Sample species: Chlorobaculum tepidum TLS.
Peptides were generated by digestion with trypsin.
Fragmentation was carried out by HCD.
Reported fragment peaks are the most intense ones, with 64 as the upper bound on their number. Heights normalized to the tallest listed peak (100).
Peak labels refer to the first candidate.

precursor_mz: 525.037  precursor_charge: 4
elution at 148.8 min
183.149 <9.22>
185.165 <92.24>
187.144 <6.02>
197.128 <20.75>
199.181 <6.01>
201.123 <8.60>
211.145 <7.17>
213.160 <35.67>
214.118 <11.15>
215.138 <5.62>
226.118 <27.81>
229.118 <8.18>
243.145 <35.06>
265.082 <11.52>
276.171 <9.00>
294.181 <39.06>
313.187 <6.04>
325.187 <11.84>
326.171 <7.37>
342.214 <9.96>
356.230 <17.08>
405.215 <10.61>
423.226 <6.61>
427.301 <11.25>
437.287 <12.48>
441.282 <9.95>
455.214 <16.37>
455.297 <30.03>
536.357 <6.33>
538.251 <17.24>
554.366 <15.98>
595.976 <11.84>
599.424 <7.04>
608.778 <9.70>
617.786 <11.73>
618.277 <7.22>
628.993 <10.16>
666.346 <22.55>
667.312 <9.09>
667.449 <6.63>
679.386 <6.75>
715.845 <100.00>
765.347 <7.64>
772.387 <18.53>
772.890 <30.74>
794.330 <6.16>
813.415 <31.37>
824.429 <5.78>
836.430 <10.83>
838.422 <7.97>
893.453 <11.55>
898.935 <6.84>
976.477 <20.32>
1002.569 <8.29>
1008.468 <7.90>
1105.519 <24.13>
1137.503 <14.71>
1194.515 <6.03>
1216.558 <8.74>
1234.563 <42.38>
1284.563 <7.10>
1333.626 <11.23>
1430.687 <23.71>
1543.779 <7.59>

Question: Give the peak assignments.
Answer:
183.149  internal-LP-CO
185.165  a2
197.128  internal-PV
201.123  internal-VE-CO
211.145  internal-LP
213.160  b2
214.118  internal-VN
229.118  internal-VE
243.145  internal-NK
276.171  y2-H2O
294.181  y2
313.187  internal-VVN
326.171  internal-PVE
342.214  internal-VNK
356.230  internal-NKL
405.215  y3-H2O
423.226  y3
441.282  internal-VVNK
455.214  internal-PVEE
455.297  internal-VNKL
536.357  b5-H2O
538.251  y4
554.366  b5
595.976  y14^3
608.778  y9-H2O^2
617.786  y9^2
618.277  internal-PVEEY
628.993  y15^3
666.346  y5
667.312  y10^2
667.449  b6
715.845  y11^2
765.347  internal-PVEEYF
772.387  y12^2
772.890  y12^2+i
813.415  y6
836.430  y13^2
893.453  y14^2
976.477  y7
1105.519  y8
1216.558  y9-H2O
1234.563  y9
1333.626  y10
1430.687  y11
1543.779  y12

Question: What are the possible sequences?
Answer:
* IVVNKLPVEEYFKDEFK [confident]

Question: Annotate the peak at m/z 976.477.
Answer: mz=976.477; ion=y7; description=the last 7 residues (YFKDEFK), charge 1+

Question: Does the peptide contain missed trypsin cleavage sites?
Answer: Yes: after K5 and K13 (2 in all).

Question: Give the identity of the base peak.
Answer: m/z 715.845 is due to y11^2, that is, the last 11 residues (PVEEYFKDEFK), charge 2+.

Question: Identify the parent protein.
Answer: Small ribosomal subunit protein uS9 (rpsI, Q8KBK5), residues 27 to 43.